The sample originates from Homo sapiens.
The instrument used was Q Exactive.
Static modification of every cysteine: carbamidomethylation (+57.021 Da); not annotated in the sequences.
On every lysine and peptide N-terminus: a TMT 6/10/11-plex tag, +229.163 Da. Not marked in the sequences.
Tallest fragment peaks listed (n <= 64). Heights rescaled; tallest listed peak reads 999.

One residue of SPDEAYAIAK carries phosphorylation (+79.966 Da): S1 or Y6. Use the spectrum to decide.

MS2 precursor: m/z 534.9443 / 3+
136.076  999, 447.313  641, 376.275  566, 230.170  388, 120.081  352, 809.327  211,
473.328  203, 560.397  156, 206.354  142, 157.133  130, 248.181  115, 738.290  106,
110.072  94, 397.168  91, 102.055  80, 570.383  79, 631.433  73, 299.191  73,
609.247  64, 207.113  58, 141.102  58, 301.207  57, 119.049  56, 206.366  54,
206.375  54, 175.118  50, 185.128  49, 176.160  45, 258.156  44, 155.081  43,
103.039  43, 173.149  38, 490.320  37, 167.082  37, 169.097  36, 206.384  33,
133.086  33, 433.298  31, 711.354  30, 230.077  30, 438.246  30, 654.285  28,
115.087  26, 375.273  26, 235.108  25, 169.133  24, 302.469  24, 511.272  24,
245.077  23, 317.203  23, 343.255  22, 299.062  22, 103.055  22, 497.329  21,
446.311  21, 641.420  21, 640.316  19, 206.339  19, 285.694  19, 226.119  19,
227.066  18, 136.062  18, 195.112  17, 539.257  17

The site that agrees with b1 at 397.168, b4 at 738.290 and b5 at 809.327 is S1 and not Y6. The modified site is S1, giving S(ph)PDEAYAIAK.

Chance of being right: 0.99
Explained peaks: y1 (376.275), y2 (447.313), y3 (560.397), y4 (631.433), b1 (397.168), b3 (609.247), b4 (738.290), b5 (809.327), b3-H3PO4 (511.272), b4-H3PO4 (640.316), b5-H3PO4 (711.354), int. AI-CO (157.133), int. AI (185.128), int. AY-CO (207.113), int. DE-H2O (227.066), int. AY (235.108), int. DE (245.077), E immonium (102.055), Y immonium (136.076), whole tag (230.170)